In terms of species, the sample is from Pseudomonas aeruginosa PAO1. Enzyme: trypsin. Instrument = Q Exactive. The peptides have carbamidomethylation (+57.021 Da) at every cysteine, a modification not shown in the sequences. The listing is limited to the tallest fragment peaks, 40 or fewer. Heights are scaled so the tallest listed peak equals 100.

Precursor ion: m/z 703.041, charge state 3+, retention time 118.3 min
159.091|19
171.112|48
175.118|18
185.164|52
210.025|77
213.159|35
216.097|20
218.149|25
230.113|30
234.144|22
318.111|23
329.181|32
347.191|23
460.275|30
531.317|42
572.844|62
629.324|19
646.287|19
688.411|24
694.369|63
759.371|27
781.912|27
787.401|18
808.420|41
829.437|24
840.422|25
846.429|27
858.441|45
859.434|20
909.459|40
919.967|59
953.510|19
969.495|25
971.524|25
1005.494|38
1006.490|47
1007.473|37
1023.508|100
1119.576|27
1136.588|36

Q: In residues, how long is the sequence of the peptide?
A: The peptide is 19 residues long.

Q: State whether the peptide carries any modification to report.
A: No, none to report.

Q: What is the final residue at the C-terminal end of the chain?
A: Lysine (K)

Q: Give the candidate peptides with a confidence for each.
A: VLTQVDMALINTNYALEAK
Certainty: 99%
Close rivals: n/a

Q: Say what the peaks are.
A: 218.149 [y2]; 347.191 [y3]; 460.275 [y4]; 531.317 [y5]; 694.369 [y6]; 808.420 [y7]; 909.459 [y8]; 1023.508 [y9]; 1136.588 [y10]; 213.159 [b2]; 787.401 [b7]; 858.441 [b8]; 971.524 [b9]; 329.181 [y3-18]; 1005.494 [y9-18]; 1006.490 [y9-17]; 1119.576 [y10-17]; 840.422 [b8-18]; 953.510 [b9-18]; 185.164 [a2]; 216.097 [int. NT]; 230.113 [int. TQ]; 318.111 [int. DMA]

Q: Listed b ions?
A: b2, b7, b8 and b9.

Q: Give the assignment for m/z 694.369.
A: The signal at m/z 694.369 corresponds to y6, namely the last 6 residues (YALEAK), charge 1+.

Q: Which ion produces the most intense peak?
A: The ion observed at m/z 1023.508 is y9. It represents the last 9 residues (NTNYALEAK), charge 1+.